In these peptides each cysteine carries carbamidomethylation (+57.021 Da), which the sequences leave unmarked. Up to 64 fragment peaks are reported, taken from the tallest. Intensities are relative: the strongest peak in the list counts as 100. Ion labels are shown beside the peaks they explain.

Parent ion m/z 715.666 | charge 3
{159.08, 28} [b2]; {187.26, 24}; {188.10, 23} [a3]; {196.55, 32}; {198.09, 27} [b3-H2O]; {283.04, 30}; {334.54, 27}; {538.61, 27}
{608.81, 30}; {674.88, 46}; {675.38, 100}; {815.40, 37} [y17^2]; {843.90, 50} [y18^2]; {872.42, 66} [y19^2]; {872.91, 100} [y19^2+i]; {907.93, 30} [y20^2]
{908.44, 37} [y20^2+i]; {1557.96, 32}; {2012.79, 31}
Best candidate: ASGDAGGGGGGGEGDNVGDREIIK - about even
Observed mass: 2143.976 Da

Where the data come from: Source organism: Sparus aurata. Recorded for this sample: material: liver; trial: overcrowding; time: 54 days. The digest was prepared with trypsin. MS used: Q Exactive.